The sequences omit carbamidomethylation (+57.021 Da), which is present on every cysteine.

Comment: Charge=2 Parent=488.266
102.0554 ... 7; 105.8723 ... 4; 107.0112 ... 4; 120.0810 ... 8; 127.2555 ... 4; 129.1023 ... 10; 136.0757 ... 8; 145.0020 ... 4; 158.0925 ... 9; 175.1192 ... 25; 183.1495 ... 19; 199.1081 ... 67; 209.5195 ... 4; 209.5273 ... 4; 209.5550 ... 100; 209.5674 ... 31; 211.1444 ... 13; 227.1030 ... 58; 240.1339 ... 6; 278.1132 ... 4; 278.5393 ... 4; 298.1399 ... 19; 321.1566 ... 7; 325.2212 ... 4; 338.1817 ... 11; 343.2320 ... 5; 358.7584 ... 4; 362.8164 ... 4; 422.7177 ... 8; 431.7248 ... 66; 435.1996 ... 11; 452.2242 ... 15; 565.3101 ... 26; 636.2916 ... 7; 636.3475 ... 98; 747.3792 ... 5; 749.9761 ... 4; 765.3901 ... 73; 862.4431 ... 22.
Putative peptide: LPEALNYR, probability 99%
Modifications: none | Formula: C44H70N12O13 | Backbone bonds with an ion: 7 of 7 | Neutral mass: 974.517 Da | Residues whose order the peaks leave open: none
Fragment annotation: [(102.0554, "imm E"), (136.0757, "imm Y"), (158.0925, "y1-17"), (175.1192, "y1"), (183.1495, "a2"), (199.1081, "int(PE-28)"), (211.1444, "b2"), (227.1030, "int(PE)"), (278.1132, "int(NY)"), (298.1399, "int(PEA)"), (321.1566, "y2-17"), (338.1817, "y2"), (422.7177, "y7-18^2+"), (431.7248, "y7^2+"), (435.1996, "y3-17"), (452.2242, "y3"), (565.3101, "y4"), (636.3475, "y5"), (747.3792, "y6-18"), (765.3901, "y6"), (862.4431, "y7")]

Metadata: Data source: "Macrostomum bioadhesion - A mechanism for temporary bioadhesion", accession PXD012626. The sample originates from Macrostomum lignano. Experimental condition: strain: DV1. Proteolysis: trypsin. Data were collected with HCD fragmentation on Q Exactive.